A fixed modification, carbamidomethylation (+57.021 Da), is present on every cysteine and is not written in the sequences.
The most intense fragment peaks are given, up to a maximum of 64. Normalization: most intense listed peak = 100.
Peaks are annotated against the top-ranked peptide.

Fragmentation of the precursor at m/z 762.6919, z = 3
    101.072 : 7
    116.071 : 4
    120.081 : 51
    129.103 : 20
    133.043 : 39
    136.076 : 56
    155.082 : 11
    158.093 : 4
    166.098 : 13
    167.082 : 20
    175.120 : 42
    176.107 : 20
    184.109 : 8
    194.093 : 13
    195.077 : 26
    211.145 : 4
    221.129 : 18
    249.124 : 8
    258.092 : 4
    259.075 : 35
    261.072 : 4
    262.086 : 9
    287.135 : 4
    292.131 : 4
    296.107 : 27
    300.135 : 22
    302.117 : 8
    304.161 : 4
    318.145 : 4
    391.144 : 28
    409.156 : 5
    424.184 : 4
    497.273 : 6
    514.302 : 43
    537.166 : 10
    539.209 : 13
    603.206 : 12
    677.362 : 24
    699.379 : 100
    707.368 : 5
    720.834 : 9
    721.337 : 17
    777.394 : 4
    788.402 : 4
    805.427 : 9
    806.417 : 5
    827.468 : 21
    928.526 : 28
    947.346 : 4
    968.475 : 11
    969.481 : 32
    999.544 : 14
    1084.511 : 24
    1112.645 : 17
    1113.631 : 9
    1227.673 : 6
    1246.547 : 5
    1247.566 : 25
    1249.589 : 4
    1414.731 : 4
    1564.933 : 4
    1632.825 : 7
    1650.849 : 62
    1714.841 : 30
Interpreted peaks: 175.120 y1+; 304.161 y2+; 699.379 y6+; 827.468 y7+; 928.526 y8+; 999.544 y9+; 1112.645 y10+; 1227.673 y11+; 707.368 y13++; 1714.841 y16+; 249.124 b2+; 409.156 b3+; 158.093 y1-NH3+; 287.135 y2-NH3+; 1650.849 y16-CH4SO+; 391.144 b3-H2O+; 221.129 a2+; 155.082 internal-PG; 211.145 internal-PL; 262.086 internal-TC; 302.117 internal-PGM[+15.9949]; 318.145 internal-YPG; 603.206 internal-PGM[+15.9949]GED; 101.072 immonium Q; 120.081 immonium F; 133.043 immonium C(cam); 136.076 immonium Y
Possible identities:
1. FTCYPGM[+15.9949]GEDLATKPLQGER 0.99
Modifications: oxidation on M7
Mass error: +3.6 ppm
Explained intensity: 54%
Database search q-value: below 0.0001
Observed mass: 2285.054 Da
Order not fixed by the main ion series: F1-T2, P5-M7, G8-E9, P15-G18

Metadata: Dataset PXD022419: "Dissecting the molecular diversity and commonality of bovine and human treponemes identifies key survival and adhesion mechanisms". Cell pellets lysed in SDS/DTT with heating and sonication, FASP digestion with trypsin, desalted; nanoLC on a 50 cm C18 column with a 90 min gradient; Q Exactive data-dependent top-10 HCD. Sample conditions: material: cell pellet. Digestion: trypsin. Mass spectrometer: Q Exactive.